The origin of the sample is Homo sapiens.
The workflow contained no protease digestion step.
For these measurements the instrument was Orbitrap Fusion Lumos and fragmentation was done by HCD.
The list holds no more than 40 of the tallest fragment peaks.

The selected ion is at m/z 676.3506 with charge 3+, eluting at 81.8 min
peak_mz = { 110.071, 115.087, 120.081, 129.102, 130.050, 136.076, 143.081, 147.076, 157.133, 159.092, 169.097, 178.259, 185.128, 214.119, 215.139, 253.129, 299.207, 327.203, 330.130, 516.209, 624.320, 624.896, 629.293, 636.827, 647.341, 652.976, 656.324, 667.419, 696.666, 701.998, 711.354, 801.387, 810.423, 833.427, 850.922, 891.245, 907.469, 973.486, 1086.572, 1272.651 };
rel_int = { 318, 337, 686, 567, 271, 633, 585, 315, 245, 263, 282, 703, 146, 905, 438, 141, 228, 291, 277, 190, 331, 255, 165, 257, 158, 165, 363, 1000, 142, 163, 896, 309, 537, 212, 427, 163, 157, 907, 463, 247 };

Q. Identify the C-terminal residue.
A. H = histidine.

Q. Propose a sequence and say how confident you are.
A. AAALVDDVWLYVSGGRTPH [99%]

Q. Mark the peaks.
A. 110.071 [imm H]; 115.087 [a(2)]; 136.076 [imm Y]; 143.081 [b(2)]; 157.133 [int. AL-CO]; 159.092 [imm W]; 185.128 [int. AL]; 214.119 [b(3)]; 253.129 [y(2)]; 299.207 [a(4)]; 327.203 [b(4)]; 330.130 [int. VDD]; 516.209 [int. DDVW]; 624.320 [y(6)]; 636.827 [y(11)^2]; 656.324 [b(7)]; 711.354 [y(7)]; 801.387 [y(14)^2]; 810.423 [y(8)]; 850.922 [y(15)^2]; 907.469 [y(16)^2]; 973.486 [y(9)]; 1086.572 [y(10)]; 1272.651 [y(11)]

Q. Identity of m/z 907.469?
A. m/z 907.469: y(16)^2, the last 16 residues (LVDDVWLYVSGGRTPH), charge 2+.

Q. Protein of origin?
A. Multiple epidermal growth factor-like domains protein 8 (MEGF8, Q7Z7M0), residues 338 to 356.

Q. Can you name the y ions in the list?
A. y2, y6, y7, y8, y9, y10, y11, y14, y15 and y16.